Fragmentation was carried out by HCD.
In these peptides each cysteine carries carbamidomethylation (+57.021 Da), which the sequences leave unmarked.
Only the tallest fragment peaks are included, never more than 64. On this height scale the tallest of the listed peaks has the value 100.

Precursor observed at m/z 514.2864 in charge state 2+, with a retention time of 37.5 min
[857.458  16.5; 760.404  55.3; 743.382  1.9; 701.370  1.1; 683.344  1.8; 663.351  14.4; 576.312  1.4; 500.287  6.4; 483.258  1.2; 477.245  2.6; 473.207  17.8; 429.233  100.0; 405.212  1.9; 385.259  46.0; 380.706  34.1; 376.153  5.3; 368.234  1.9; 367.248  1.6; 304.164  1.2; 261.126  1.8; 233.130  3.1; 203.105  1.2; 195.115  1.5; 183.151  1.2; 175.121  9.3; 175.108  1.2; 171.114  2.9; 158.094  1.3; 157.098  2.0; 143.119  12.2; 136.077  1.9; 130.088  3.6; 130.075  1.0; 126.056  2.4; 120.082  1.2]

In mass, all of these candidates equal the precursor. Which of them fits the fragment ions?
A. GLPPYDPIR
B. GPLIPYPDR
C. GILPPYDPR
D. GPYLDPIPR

Final answer: A, GLPPYDPIR. Matched b and y ions by option: 9 for A, 3 for B, 4 for C and 2 for D.

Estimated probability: 0.99
Peak annotations: 175.121: y1, 385.259: y3, 500.287: y4, 663.351: y5, 760.404: y6, 380.706: y6++, 857.458: y7, 429.233: y7++, 171.114: b2, 158.094: y1-NH3, 367.248: y3-H2O, 368.234: y3-NH3, 483.258: y4-NH3, 743.382: y6-NH3, 143.119: a2, 195.115: internal PP, 233.130: internal PY-CO, 261.126: internal PY, 376.153: internal PYD, 473.207: internal PPYD, 683.344: internal PPYDPI, 136.077: Imm-Y